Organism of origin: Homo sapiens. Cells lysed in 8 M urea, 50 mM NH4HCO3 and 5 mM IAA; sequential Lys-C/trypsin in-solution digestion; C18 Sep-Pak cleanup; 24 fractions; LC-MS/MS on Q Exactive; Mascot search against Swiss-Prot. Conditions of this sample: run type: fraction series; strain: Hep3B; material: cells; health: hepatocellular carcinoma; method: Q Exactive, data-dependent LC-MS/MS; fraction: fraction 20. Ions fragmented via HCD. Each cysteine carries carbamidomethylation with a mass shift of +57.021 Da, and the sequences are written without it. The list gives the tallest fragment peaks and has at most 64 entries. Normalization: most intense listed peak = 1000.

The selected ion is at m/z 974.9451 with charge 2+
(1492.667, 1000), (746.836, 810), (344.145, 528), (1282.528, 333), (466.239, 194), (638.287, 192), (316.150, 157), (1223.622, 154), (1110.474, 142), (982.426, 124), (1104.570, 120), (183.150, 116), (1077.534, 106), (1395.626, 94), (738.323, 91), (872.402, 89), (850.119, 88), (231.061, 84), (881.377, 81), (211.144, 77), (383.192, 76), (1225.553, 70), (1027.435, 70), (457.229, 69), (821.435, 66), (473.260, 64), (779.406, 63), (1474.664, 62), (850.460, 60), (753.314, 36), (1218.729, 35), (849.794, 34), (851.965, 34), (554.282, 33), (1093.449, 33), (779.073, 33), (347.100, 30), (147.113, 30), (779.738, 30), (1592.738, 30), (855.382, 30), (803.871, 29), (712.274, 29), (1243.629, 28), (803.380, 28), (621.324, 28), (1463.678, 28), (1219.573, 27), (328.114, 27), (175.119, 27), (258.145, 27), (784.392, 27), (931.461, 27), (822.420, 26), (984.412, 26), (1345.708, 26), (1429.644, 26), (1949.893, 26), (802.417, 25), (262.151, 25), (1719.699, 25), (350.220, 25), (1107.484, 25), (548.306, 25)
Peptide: DDLLPLGDQTQDGDFGSR
Confidence: 0.99
Modifications: none
Molecular formula: C81H125N23O33
Calculated monoisotopic mass: 1947.8810 Da
Species: Homo sapiens
Measured neutral mass: 1947.876 Da
Stretches of unproven order: G7-D8, G13-D14, F15-G16
Ion assignments:
  175.12 y1
  183.15 int. LP-CO
  211.14 int. LP
  231.06 b2
  262.15 y2
  316.15 a3
  344.15 b3
  383.19 int. PLGD
  457.23 b4
  466.24 y4
  554.28 b5
  638.29 y6
  738.32 y14-NH3++
  746.84 y14++
  753.31 y7
  803.38 y15++
  881.38 y8
  982.43 y9
  1093.45 y10-NH3
  1110.47 y10
  1282.53 y12
  1395.63 y13
  1474.66 y14-H2O
  1492.67 y14